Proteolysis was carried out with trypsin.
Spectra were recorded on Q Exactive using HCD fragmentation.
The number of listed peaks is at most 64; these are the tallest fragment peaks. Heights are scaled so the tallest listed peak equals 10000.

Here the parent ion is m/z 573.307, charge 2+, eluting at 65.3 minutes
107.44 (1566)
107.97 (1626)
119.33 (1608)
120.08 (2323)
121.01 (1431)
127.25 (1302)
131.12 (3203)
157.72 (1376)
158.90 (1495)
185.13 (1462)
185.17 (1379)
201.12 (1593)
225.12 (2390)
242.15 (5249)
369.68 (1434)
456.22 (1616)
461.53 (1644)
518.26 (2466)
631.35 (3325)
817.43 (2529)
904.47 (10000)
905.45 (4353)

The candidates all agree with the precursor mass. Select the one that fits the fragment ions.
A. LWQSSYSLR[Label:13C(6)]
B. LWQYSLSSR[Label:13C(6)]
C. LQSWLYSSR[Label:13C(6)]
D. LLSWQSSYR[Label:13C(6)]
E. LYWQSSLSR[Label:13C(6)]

C
Ion matches (b and y): 1 for A, 0 for B, 5 for C, 1 for D and 0 for E.

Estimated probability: 99%
Annotation:
mz,ion
518.26,y4
631.35,y5 +L
817.43,y6 +W
904.47,y7 +S
242.15,b2 +LQ
225.12,b2-NH3